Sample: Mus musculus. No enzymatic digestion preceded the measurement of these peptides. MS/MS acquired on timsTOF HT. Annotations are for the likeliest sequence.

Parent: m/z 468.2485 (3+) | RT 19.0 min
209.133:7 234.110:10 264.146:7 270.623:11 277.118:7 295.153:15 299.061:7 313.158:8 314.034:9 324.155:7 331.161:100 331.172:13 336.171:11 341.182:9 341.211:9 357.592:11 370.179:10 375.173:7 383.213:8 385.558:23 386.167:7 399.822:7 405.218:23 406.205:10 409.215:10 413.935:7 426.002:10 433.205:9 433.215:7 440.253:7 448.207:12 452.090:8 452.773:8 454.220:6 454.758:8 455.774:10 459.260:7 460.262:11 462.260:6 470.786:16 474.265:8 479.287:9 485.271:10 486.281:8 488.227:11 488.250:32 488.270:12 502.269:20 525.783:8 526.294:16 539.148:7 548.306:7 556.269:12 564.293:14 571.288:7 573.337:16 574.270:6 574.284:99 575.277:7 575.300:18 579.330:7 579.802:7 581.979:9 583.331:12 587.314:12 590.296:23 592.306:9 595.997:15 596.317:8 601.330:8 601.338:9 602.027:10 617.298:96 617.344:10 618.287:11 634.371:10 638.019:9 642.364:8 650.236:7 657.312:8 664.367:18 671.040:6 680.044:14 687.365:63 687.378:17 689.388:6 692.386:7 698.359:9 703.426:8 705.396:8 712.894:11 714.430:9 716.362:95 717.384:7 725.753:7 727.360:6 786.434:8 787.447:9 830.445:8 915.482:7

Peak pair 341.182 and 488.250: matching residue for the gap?
Here the gap is 147.068, a match for phenylalanine (F) with its residue mass of 147.068.

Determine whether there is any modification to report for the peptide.
No reportable modification.

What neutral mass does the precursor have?
Subtract 1.00728 from the m/z and multiply the result by 3: 1401.724 Da.

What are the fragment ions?
234.110 y2 | 324.155 b3-NH3 | 331.161 y3 | 341.182 b3 | 459.260 y4 | 488.250 b4 | 502.269 internal-PKFE | 556.269 y5-H2O | 574.284 y5 | 587.314 y10-NH3^2 | 601.338 internal-PKFEV | 617.298 b5 | 687.365 y6 | 698.359 b6-H2O | 716.362 b6 | 786.434 y7 | 915.482 y8

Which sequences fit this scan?
  DPKFEVIDKPQS	99%

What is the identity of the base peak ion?
The ion observed at m/z 331.161 is y3. It represents the last 3 residues (PQS), charge 1+.